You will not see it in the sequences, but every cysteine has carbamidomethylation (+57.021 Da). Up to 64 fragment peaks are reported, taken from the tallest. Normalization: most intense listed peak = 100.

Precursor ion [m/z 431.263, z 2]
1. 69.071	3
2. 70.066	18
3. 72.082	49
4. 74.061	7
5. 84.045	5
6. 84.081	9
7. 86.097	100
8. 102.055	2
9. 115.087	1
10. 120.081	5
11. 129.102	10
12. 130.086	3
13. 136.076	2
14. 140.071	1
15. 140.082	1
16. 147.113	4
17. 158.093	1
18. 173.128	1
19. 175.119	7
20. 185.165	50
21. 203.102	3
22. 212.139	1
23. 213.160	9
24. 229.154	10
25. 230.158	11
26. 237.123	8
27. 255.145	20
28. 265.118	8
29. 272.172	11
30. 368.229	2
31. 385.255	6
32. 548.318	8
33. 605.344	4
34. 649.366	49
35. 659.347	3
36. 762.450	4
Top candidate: VITYLPR
Match confidence: very strong
Monoisotopic mass: 860.5120 Da; Explained intensity: 82%; Cleavages seen: 6 of 6; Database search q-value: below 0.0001; Neutral mass: 860.511 Da; Residues the ladder does not order: none
Fragment ions:
- Imm-P, 70.066
- Imm-V, 72.082
- Imm-T, 74.061
- Imm-L/I, 86.097
- Imm-Y, 136.076
- y1-17, 158.093
- y1, 175.119
- a2, 185.165
- b2, 213.160
- internal TY-28, 237.123
- y2-17, 255.145
- internal TY, 265.118
- y2, 272.172
- y3-17, 368.229
- y3, 385.255
- y4, 548.318
- y5, 649.366
- y6, 762.450

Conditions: The sample analysed here came from Arabidopsis thaliana. The sample: strain: Col-0; material: roots; treatment: naphthyl acetic acid; dose: 5 µM; time: 3 days after treatment (17 days growth); medium: 0.3x Murashige and Skoog, 1% sucrose, liquid; extract: anti-GFP co-immunoprecipitation of crosslinked microsomes. Enzyme: trypsin. The mass spectrometer was Q Exactive.